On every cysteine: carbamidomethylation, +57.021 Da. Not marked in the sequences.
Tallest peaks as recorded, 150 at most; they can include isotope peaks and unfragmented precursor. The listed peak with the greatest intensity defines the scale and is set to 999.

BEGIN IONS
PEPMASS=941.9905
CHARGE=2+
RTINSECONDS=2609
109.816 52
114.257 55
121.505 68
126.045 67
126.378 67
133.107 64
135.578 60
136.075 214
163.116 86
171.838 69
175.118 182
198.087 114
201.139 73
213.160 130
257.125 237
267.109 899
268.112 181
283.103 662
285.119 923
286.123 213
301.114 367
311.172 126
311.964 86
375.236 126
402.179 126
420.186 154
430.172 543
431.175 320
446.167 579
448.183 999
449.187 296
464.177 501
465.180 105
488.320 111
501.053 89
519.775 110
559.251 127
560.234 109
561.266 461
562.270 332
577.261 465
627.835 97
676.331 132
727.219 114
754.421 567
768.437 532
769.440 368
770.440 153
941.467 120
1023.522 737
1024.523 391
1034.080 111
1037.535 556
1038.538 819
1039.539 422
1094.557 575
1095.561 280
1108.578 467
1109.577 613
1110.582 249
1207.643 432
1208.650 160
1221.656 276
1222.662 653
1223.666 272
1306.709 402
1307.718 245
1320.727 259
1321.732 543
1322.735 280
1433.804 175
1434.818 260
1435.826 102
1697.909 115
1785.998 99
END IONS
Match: (ac)-NGSYIVIAPGDHELTVR, probability 80%
Neutral mass: 1881.966 Da
Marked peaks:
136.075	imm. Y
175.118	y1
283.103	b3-18
301.114	b3
375.236	y3
446.167	b4-18
464.177	b4
465.180	b4 iso1
488.320	y4
559.251	b5-18
560.234	b5-17
577.261	b5
676.331	b6
754.421	y6
1023.522	y9
1024.523	y9 iso1
1094.557	y10
1095.561	y10 iso1
1207.643	y11
1208.650	y11 iso1
1306.709	y12
1307.718	y12 iso1

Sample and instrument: The sample was prepared from Prevotella intermedia ATCC 25611 = DSM 20706. Proteins were proteolysed with trypsin. Spectra were acquired on Orbitrap Fusion Lumos.